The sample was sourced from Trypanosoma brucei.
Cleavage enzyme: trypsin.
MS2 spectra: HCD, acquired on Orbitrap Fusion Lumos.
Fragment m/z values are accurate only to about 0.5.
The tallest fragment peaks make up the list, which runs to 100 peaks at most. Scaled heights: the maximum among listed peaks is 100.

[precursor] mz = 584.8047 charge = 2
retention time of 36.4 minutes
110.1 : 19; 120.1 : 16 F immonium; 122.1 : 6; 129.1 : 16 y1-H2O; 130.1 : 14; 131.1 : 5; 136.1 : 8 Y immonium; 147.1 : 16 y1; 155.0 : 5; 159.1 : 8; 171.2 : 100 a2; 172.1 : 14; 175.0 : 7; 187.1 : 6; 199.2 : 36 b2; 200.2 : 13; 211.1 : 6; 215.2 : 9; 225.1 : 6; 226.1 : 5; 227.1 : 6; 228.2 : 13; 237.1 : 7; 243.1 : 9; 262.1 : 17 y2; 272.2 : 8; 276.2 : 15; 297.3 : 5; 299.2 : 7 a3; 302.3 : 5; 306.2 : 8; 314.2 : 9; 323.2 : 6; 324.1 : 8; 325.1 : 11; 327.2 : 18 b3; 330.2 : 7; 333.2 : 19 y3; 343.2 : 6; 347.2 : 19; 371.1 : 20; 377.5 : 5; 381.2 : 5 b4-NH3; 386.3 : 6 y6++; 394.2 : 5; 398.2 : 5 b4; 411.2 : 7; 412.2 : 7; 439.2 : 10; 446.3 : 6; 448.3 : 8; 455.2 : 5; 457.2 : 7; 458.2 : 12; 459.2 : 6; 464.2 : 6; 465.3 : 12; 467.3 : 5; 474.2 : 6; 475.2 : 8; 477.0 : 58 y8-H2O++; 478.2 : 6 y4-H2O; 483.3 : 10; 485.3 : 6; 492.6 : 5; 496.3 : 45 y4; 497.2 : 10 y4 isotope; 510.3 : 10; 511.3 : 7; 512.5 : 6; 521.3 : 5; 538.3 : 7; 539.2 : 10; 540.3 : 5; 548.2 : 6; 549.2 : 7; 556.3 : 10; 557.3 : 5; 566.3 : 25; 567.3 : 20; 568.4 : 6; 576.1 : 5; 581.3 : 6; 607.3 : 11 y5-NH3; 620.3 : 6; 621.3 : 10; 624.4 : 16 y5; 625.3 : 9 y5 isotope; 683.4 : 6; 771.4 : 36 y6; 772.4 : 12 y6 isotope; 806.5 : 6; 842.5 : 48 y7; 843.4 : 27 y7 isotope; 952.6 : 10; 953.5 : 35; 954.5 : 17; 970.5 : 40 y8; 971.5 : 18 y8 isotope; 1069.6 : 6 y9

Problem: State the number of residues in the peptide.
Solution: A total of 10 residues.

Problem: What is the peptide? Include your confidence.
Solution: VVQAFQYADK 0.99

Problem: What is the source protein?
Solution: thioredoxin-dependent peroxiredoxin (Tb08.26N11.460, D6XKT6), residues 188 to 197.

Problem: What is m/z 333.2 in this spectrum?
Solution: The peak at m/z 333.2 is the ion y3, which here means the last 3 residues (ADK), charge 1+.